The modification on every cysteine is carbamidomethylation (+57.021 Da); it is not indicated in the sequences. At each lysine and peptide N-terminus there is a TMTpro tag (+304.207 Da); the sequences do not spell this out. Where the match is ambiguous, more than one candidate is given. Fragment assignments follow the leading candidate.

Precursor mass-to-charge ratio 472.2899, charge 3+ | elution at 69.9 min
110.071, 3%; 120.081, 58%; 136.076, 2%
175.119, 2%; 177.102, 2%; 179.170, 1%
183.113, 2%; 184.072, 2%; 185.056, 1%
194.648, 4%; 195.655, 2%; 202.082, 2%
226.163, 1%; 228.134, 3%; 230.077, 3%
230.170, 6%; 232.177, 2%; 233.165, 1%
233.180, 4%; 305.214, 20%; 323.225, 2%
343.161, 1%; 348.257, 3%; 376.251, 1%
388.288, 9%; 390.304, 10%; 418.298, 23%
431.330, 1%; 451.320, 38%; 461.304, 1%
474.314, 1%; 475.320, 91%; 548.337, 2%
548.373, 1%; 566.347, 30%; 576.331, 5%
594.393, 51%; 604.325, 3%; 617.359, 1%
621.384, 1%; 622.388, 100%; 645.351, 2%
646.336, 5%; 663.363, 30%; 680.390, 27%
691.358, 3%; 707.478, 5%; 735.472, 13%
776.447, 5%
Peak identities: 451.320 y1 +K, 226.163 y1++, 566.347 y2 +D, 680.390 y3 +N, 418.298 b1 +I, 475.320 b2 +G, 622.388 b3 +F, 735.472 b4 +L, 548.337 y2-H2O, 663.363 y3-NH3, 776.447 y4-NH3, 390.304 a1, 594.393 a3, 707.478 a4, 202.082 int(ND-CO), 228.134 int(LN), 230.077 int(ND), 343.161 int(LND), 120.081 imm(F), 305.214 cleaved tag
Likeliest peptide: IGFLNDK
How sure: 0.99
Mods: only the fixed ones
Molecular formula: C53[13C]14H109N11[15N]4O17
Explained intensity: 87%
Bonds covered: 6 of 6
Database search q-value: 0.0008
Protein: 7-methylguanosine phosphate-specific 5'-nucleotidase (Nt5c3b, Q6AYP7)
Protein positions: 250-256
Organism: Rattus norvegicus
Residues the ladder does not order: none

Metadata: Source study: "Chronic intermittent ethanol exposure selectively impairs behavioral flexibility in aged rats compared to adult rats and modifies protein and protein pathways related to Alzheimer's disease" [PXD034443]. The analysed material came from Rattus norvegicus. The sample: material: hippocampus; time: aged (70 weeks old at start); tmt mix: ethanol gavage and water gavage rats; fraction: 15. Cleaved with trypsin. MS instrument: Q Exactive HF.